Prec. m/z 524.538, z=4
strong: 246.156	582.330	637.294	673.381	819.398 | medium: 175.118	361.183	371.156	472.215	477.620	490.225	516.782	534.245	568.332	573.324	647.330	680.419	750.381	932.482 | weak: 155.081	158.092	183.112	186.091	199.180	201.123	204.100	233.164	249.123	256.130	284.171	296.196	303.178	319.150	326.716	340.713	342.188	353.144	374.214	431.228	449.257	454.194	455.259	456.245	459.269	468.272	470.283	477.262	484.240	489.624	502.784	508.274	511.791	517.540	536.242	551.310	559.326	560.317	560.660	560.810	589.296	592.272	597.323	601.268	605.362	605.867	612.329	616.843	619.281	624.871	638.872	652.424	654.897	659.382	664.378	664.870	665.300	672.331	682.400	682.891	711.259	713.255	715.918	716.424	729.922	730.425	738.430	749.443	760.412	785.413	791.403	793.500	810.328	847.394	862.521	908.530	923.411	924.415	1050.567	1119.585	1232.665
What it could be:
* RGQKPLPGTDIIS[-18.0106]LFEDAR, probability 90%
Modified residues: dehydration on S13
Chemical formula: C93H151N27O28
Calculated monoisotopic mass: 2094.1222 Da
Intensity explained: 68%
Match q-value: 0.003
Neutral mass: 2094.123 Da
Annotated peaks:
582.330,b11++
819.398,y7
637.294,y5
673.381,b13++
246.156,y2
361.183,y3
680.419,b6
490.225,y4
371.156,int(PGTD)
932.482,y8
573.324,b11-H2O++
750.381,y6
175.118,y1
472.215,y4-H2O
516.782,b10-H2O++
730.425,b14++ isotope
652.424,a6
729.922,b14++
319.150,y5++
340.713,b6++
470.283,b4
638.872,b12++
484.240,int(PGTDI)
183.112,int(IS[-18.0106])
468.272,b9++
1050.567,b10
459.269,b9-H2O++
449.257,b13+++
342.188,b3
619.281,y5-H2O
256.130,int(PGT)
597.323,int(PGTDII)
664.378,b13-H2O++
284.171,b5++
296.196,int(IIS[-18.0106])
155.081,int(PG)
158.092,y1-NH3
664.870,b13-NH3++

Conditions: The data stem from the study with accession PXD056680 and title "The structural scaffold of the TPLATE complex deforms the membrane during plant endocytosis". organism=Arabidopsis thaliana. Proteins were cut into peptides with trypsin.